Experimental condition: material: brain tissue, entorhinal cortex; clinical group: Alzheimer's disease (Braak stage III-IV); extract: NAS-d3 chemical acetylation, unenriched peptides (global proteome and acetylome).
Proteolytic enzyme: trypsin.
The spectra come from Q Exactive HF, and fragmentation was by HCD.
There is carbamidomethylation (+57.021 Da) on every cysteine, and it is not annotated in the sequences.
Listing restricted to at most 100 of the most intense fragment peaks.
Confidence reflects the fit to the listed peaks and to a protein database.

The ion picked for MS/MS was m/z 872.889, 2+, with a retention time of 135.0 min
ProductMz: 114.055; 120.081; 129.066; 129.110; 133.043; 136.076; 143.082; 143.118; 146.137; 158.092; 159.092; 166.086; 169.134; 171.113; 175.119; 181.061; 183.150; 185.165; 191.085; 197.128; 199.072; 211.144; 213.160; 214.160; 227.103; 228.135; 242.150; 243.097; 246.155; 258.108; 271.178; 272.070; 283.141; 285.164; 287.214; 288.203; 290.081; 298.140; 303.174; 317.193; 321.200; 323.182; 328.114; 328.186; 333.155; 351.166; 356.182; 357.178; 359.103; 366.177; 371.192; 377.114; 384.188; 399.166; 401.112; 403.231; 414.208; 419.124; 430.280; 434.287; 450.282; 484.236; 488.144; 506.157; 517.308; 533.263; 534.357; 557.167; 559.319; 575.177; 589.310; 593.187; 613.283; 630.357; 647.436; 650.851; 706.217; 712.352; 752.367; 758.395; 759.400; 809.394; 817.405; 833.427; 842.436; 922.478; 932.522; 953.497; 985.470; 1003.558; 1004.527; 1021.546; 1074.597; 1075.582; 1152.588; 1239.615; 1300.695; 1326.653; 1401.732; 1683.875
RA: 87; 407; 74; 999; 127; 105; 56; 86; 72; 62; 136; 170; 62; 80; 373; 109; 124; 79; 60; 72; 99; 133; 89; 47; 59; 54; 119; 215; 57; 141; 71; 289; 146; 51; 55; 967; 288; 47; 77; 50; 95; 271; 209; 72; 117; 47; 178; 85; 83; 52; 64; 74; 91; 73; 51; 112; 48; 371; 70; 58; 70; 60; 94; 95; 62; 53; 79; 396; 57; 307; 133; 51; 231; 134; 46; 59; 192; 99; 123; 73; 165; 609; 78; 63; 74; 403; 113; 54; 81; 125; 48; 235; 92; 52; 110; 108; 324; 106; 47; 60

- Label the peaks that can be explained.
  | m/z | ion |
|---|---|
| 175.119 | y1 +R |
| 288.203 | y2 +I |
| 403.231 | y3 +D |
| 589.310 | y4 +W |
| 752.367 | y5 +Y |
| 809.394 | y6 +G |
| 922.478 | y7 +L |
| 1021.546 | y8 +V |
| 1152.588 | y9 +M |
| 1239.615 | y10 +S |
| 1326.653 | y11 +S |
| 290.081 | b2 +[+42.0106]-SC |
| 419.124 | b3 +E |
| 506.157 | b4 +S |
| 593.187 | b5 +S |
| 158.092 | y1-NH3 |
| 271.178 | y2-NH3 |
| 1004.527 | y8-NH3 |
| 272.070 | b2-H2O |
| 401.112 | b3-H2O |
| 488.144 | b4-H2O |
| 575.177 | b5-H2O |
| 706.217 | b6-H2O |
| 359.103 | internal-CES-H2O |
| 377.114 | internal-CES |
| 133.043 | imm(C(cam)) |
| 136.076 | imm(Y) |
| 159.092 | imm(W) |

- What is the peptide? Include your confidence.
  [+42.0106]-SCESSMVLGYWDIR, 99%

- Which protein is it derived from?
  Glutathione S-transferase Mu 3 (GSTM3, P21266), residues 2 to 15.

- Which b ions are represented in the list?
  b2, b3, b4 and b5.

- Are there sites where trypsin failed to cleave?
  No, none.